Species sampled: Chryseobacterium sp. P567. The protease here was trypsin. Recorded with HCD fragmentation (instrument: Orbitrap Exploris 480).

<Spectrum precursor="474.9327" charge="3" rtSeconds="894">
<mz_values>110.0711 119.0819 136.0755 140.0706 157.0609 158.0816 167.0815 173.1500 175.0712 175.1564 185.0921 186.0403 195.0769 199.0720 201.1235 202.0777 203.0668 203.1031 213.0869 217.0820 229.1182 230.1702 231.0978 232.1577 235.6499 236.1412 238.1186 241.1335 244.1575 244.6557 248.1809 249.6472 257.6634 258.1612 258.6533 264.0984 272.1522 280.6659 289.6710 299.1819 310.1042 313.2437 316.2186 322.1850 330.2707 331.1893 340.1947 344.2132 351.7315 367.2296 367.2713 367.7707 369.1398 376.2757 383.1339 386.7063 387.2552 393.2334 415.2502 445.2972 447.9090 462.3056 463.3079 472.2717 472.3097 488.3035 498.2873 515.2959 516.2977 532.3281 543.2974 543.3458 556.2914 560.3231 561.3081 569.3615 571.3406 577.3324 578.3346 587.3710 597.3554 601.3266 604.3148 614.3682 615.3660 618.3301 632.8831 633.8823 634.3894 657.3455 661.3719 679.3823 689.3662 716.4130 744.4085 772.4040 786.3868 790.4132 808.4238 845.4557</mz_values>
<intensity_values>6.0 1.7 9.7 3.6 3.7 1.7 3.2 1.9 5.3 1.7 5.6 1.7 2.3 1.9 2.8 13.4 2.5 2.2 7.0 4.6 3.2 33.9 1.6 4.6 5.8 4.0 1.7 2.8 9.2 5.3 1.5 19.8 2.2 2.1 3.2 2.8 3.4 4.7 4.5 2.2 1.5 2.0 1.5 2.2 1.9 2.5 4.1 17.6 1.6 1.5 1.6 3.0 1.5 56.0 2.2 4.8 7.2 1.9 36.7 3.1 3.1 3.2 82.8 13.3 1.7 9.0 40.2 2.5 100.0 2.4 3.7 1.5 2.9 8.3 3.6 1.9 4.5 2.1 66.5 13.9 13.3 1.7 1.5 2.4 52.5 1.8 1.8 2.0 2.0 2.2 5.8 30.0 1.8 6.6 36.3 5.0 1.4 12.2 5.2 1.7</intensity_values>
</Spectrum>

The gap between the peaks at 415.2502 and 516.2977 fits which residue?
The distance between the peaks is 101.0475, which fits the residue mass of threonine (T), 101.0477.

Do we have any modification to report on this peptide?
Yes. The peptide carries the following: a TMT 6/10/11-plex tag on the N-terminus, deamidation on N7 and a TMT 6/10/11-plex tag on K9.

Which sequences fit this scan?
[+229.1629]-NATVETN[+0.9840]SK[+229.1629]
Posterior probability: 99%

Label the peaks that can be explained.
376.28  y1
463.31  y2
232.16  y2^2
578.33  y3
289.67  y3^2
679.38  y4
340.19  y4^2
808.42  y5
344.21  b1
415.25  b2
516.30  b3
615.37  b4
744.41  b5
845.46  b6
445.30  y2-H2O
560.32  y3-H2O
561.31  y3-NH3
280.67  y3-H2O^2
661.37  y4-H2O
331.19  y4-H2O^2
790.41  y5-H2O
498.29  b3-H2O
597.36  b4-H2O
316.22  a1
387.26  a2
488.30  a3
587.37  a4
716.41  a5
175.07  int(N[+0.9840]S-CO)
199.07  int(TN[+0.9840]-H2O)
201.12  int(TV)
203.07  int(N[+0.9840]S)
203.10  int(ET-CO)
213.09  int(ET-H2O)
217.08  int(TN[+0.9840])
229.12  int(VE)
231.10  int(ET)
230.17  cleaved tag